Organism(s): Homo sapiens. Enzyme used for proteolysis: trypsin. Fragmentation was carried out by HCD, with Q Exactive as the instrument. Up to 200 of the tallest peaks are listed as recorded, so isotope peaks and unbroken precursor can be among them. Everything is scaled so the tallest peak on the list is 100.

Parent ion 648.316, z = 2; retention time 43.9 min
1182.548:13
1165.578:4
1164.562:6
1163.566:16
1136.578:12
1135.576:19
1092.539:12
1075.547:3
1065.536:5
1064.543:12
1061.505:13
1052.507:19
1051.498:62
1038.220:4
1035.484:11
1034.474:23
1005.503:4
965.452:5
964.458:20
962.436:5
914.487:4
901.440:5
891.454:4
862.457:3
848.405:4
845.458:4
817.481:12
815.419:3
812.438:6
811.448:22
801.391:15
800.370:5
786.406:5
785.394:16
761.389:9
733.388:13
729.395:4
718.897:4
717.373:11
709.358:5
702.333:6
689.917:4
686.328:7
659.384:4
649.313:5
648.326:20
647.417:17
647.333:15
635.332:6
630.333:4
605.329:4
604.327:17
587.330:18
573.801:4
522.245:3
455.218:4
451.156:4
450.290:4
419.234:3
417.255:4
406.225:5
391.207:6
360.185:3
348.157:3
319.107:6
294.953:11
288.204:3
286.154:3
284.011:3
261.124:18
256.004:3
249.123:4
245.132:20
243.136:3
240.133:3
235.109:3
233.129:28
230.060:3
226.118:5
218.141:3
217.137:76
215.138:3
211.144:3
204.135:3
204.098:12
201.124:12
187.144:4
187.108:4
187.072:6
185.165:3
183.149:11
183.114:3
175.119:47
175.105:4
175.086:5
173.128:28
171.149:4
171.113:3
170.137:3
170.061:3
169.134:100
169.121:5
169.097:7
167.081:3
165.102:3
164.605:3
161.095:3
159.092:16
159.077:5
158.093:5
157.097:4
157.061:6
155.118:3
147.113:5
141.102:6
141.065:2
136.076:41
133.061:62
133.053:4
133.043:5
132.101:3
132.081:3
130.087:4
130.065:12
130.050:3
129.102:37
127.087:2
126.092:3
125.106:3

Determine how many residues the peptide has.
11 residues long.

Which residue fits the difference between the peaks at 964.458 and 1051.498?
The step is 87.040; serine (S) has residue mass 87.032 and matches it.

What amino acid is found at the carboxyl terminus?
N, asparagine.

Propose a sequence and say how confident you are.
LMSFRPIC[Carbamidomethyl]SAN (0.99)

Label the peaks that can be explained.
133.061 y1+, 204.098 y2+, 451.156 y4+, 964.458 y8+, 1051.498 y9+, 1182.548 y10+, 245.132 b2+, 635.332 b5+, 845.458 b7+, 1005.503 b8+, 1092.539 b9+, 1163.566 b10+, 187.072 y2-NH3+, 800.370 y7-NH3+, 1034.474 y9-NH3+, 217.137 a2+, 1064.543 a9+, 1135.576 a10+, 319.107 internal-C[Carbamidomethyl]SA, 391.207 internal-SFR, 133.043 Imm-C(cam), 218.141 a2+ isotope, 1035.484 y9-NH3+ isotope, 1052.507 y9+ isotope, 1136.578 a10+ isotope, 1164.562 b10+ isotope

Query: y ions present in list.
y1, y2, y4, y8, y9 and y10.

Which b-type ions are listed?
b2, b5, b7, b8, b9 and b10.

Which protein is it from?
Beta-crystallin A3 (CRYBA1, P05813), residues 110 to 120.

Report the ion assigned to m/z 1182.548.
m/z 1182.548 is assigned as y10+, that is, the last 10 residues (MSFRPICSAN), charge 1+.